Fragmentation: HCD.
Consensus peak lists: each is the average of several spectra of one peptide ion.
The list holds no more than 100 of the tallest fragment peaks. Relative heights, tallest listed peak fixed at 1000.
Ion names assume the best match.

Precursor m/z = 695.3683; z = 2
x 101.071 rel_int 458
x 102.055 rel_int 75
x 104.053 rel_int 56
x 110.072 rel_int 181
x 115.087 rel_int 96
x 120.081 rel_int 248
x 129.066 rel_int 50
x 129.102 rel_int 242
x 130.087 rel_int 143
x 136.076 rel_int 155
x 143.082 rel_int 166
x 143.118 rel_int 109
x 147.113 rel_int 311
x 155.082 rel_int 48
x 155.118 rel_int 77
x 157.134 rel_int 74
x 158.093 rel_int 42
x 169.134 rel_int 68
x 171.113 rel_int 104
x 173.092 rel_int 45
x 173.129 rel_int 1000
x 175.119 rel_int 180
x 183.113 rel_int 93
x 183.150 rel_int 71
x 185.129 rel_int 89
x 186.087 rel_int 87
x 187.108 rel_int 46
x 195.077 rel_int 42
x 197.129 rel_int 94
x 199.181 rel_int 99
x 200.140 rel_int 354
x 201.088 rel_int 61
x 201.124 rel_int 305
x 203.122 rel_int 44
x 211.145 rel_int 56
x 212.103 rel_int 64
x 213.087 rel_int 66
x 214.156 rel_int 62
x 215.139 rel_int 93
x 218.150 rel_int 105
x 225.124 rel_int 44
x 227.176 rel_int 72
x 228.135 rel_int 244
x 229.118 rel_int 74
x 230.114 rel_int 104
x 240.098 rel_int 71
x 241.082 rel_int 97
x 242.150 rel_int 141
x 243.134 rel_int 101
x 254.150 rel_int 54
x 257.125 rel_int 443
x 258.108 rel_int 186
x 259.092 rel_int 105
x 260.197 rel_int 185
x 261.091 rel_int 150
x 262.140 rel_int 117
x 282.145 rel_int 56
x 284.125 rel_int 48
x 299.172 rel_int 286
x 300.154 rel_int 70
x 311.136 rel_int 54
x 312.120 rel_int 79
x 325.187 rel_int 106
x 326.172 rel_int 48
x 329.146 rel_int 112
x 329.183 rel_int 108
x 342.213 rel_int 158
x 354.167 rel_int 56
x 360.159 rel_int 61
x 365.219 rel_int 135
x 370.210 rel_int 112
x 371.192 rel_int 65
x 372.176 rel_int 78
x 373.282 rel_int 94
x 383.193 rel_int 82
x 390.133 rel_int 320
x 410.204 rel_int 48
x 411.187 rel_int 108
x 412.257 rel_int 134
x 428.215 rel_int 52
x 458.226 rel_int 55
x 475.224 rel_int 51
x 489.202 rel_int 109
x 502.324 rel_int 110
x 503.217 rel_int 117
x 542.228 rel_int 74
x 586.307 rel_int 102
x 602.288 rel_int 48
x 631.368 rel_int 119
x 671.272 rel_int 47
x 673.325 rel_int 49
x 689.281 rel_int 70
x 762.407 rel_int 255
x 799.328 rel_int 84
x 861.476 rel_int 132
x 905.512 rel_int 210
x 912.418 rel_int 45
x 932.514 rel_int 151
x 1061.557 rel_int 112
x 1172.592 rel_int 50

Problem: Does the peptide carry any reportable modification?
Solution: No modifications to list.

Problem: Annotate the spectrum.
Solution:
mz,ion
147.11,y1
260.20,y2
373.28,y3
502.32,y4
631.37,y5
762.41,y6
861.48,y7
932.51,y8
1061.56,y9
201.12,b2
329.18,b3
458.23,b4
129.10,y1-H2O
130.09,y1-NH3
1172.59,y10-NH3
586.31,y10-H2O^2
183.11,b2-H2O
173.13,a2
282.15,int(EAV-H2O)
300.15,int(EAV)
311.14,int(QEA-H2O)
329.15,int(QEA)
354.17,int(EEI-H2O)
360.16,int(VME)
371.19,int(LQE)
372.18,int(EEI)
390.13,int(MEE)
428.22,int(QEAV)
489.20,int(VMEE)
503.22,int(MEEI)
101.07,imm(Q)
102.06,imm(E)
104.05,imm(M)

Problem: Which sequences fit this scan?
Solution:
  SLQEAVMEEIIK | 0.99

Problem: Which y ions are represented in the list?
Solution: y1, y2, y3, y4, y5, y6, y7, y8 and y9.

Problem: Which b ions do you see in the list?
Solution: b2, b3 and b4.